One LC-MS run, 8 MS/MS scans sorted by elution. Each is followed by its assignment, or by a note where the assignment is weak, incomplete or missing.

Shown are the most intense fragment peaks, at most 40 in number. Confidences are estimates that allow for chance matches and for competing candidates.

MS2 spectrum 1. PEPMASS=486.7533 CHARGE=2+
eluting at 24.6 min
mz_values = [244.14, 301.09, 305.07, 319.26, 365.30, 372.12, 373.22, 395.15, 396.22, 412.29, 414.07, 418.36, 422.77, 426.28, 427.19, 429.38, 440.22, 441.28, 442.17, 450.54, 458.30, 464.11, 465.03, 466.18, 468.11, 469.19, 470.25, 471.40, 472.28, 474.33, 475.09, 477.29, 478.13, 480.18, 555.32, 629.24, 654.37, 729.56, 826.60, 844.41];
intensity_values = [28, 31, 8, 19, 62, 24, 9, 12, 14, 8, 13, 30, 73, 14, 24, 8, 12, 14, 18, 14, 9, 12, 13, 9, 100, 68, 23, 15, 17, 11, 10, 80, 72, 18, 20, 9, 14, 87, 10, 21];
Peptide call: GADPTLVD(+57.02)K
Certainty: likely, 75%
Other contenders: none
Peak labels: b3 at 244.14, y2 at 319.26, y6(2+) at 365.30, y3 at 418.36, y7(2+) at 422.77, b5 at 442.17, y8(2+) at 458.30, precursor-H2O(2+) at 477.29, b6 at 555.32, b7 at 654.37, y6 at 729.56, b8 or y7-H2O at 826.60, y7 at 844.41

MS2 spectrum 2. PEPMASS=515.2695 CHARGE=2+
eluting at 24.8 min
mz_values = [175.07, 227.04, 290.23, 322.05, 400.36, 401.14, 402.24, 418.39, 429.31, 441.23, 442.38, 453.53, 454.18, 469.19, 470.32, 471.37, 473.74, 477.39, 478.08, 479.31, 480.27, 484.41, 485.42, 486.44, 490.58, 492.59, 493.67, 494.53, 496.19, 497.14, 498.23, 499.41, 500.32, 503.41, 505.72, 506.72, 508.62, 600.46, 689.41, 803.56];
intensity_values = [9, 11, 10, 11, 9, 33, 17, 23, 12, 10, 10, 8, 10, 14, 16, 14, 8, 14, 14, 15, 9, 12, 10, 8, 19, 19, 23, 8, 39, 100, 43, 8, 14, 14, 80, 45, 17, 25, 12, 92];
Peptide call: ILND(+57.02)VQDR
Certainty: likely, 75%
Other contenders: none
Peak labels: y1 at 175.07, y2 at 290.23, y3-H2O at 400.36, y3 at 418.39, y4-NH3 at 500.32, y5 at 689.41, y6 at 803.56

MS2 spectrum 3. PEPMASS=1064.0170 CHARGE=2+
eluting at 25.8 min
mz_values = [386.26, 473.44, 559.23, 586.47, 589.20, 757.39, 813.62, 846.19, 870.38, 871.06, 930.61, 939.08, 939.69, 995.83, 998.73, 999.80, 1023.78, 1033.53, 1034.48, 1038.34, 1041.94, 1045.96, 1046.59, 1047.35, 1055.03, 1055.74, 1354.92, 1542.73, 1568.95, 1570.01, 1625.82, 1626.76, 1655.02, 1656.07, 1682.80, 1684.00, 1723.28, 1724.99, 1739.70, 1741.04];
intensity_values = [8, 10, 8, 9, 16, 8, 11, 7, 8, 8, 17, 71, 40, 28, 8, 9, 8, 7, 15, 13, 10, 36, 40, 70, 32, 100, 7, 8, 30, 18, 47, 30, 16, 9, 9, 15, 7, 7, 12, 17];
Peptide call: HLHNPSSGQNFQH(+57.02)LSPNR
Certainty: possible, 60%
Other contenders: none
Peak labels: y3 at 386.26, y4 at 473.44, y5 at 586.47, b8-NH3 or y14(2+) at 813.62, y15(2+) at 870.38, y16(2+) at 939.08, y17(2+) at 995.83, precursor-H2O(2+) at 1055.03, y11 at 1354.92, y14 at 1625.82, y14+i at 1626.76, b14 at 1655.02, b14+i at 1656.07, b15-NH3 at 1724.99, y15 at 1739.70

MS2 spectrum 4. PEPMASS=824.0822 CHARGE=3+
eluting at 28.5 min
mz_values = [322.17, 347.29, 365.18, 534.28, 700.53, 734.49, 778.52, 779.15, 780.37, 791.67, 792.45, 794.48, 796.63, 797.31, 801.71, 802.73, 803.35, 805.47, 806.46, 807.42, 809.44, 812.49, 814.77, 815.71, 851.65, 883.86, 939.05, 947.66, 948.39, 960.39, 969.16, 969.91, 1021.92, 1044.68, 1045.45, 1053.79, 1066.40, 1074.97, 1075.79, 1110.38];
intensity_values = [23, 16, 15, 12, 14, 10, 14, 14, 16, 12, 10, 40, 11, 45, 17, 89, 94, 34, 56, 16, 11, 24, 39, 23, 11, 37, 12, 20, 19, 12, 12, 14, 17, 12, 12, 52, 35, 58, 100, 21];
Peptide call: HNIPDKN(+0.98)GRLPLHAATAEPDM(+15.99)R
Certainty: unlikely, 30%
Other contenders: none
Peak labels: y2 at 322.17, b3-H2O at 347.29, b3 at 365.18, y4 at 534.28, y21(3+) at 778.52, y14(2+) at 797.31, b7-NH3 at 803.35, b15-H2O(2+) at 809.44, y16(2+) at 883.86, y17(2+) at 947.66, b18(2+) at 969.16, y19-H2O(2+) at 1044.68, y19(2+) at 1053.79, b20(2+) at 1074.97, y20(2+) at 1110.38

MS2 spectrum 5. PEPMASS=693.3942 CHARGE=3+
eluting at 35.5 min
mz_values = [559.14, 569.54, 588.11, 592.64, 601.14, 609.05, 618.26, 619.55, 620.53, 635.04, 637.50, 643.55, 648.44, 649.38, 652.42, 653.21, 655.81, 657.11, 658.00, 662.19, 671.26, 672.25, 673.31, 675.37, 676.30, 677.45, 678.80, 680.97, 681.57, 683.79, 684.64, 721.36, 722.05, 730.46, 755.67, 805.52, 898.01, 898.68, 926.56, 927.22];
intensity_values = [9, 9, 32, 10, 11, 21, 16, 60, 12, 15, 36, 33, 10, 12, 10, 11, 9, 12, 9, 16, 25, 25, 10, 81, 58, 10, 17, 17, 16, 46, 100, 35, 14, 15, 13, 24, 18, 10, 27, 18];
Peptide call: LLSVRPGHQE(+57.02)VSVPPHLR
Certainty: unlikely, 25%
Other contenders: LLSVRPGH(+57.02)QEVSVPPHLR (unlikely, 15%)
The fragments leave the site open.
Peak labels (first sequence): b10(2+) at 588.11, y5 at 619.55, y5+i at 620.53, b11(2+) at 637.50, b6-H2O at 648.44, b12(2+) at 680.97, b13(2+) at 730.46, y13(2+) at 755.67, y7 at 805.52, y16(2+) at 926.56

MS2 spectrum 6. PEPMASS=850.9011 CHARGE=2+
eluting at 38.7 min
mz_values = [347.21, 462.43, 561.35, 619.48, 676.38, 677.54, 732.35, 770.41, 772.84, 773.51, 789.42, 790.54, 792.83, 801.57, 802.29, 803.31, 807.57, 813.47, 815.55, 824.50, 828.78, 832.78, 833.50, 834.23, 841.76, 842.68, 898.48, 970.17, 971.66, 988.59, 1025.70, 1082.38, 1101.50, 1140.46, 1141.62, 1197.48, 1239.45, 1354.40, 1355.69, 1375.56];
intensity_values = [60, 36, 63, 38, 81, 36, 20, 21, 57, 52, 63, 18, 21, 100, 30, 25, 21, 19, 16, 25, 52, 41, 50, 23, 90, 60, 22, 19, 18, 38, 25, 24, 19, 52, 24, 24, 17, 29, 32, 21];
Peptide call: VPEC(+57.02)NLQALDVDD(+57.02)R
Certainty: likely, 70%
Other contenders: none
Peak labels: y2 at 347.21, y3 at 462.43, y4 at 561.35, y5 at 676.38, y5+i at 677.54, y6 at 789.42, y6+i at 790.54, y13(2+) at 801.57, a7 at 813.47, b7-NH3 at 824.50, precursor-H2O(2+) at 841.76, y8-NH3 at 971.66, y8 at 988.59, b9 at 1025.70, y9 at 1101.50, b10 at 1140.46, b10+i at 1141.62, b11 at 1239.45, y11 at 1375.56

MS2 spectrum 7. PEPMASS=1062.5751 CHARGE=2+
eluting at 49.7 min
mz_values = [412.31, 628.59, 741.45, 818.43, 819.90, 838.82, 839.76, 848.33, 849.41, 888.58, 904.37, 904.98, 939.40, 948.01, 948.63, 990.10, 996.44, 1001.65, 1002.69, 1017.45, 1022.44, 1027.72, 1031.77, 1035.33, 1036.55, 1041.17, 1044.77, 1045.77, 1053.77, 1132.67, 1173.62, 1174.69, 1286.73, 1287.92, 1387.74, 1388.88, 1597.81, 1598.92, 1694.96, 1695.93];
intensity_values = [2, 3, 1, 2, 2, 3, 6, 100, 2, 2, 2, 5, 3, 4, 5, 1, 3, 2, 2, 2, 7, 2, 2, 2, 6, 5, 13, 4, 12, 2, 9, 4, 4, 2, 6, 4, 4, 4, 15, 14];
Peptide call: TQSLPPITLGNNFLTASH(+57.02)R
Certainty: unlikely, 35%
Other contenders: none
Peak labels: b4-H2O at 412.31, y5 at 628.59, y6 at 741.45, y15(2+) at 848.33, y7 at 888.58, y17(2+) at 948.01, y8 at 1002.69, precursor-H2O(2+) at 1053.77, y10 at 1173.62, y10+i at 1174.69, y11 at 1286.73, y11+i at 1287.92, y12 at 1387.74, y12+i at 1388.88, y15 at 1694.96, y15+i at 1695.93

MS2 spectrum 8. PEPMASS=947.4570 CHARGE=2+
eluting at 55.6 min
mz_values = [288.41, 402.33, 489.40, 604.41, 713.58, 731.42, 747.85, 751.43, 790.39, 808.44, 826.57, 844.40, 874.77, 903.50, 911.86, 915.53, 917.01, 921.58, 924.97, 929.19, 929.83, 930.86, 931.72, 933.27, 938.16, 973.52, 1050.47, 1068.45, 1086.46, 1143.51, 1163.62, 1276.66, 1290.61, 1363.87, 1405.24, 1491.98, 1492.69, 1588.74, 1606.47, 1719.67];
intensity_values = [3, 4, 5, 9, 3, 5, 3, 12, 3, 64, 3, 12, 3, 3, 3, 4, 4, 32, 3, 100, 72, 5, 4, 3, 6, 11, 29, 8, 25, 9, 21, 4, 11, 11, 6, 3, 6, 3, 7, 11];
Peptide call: AECVQSLLELGM(+15.99)DSNLR
Certainty: confident, 99%
Other contenders: none
Peak labels: y2 at 288.41, y3 at 402.33, y4 at 489.40, y5 at 604.41, b7-H2O at 713.58, b7 at 731.42, y6 at 751.43, y7-H2O at 790.39, y7 at 808.44, b8-H2O at 826.57, b8 at 844.40, y8-H2O at 903.50, y16(2+) at 911.86, y8 at 921.58, b9 at 973.52, y9 at 1050.47, b10-H2O at 1068.45, b10 at 1086.46, b11 at 1143.51, y10 at 1163.62, y11 at 1276.66, b12 at 1290.61, y12 at 1363.87, y13 at 1491.98, b14 at 1492.69, b15-H2O at 1588.74, b16 at 1719.67

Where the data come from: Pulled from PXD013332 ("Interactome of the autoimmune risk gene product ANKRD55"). The sample was prepared from Homo sapiens. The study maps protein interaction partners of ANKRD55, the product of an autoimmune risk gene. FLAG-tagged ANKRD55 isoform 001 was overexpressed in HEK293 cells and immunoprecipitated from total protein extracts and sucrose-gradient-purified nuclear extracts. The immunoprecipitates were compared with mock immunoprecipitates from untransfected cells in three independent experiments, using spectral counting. Sample conditions: strain: HEK293; material: cells; genotype: overexpression of FLAG-ANKRD55 isoform 001; extract: nuclear extract, FLAG immunoprecipitate; method: nanoLC-MS/MS, LTQ Orbitrap XL, DDA CID. Proteolytic enzyme: trypsin. Fragmentation | CID. Low-resolution MS/MS; allow 0.5 m/z on fragment masses.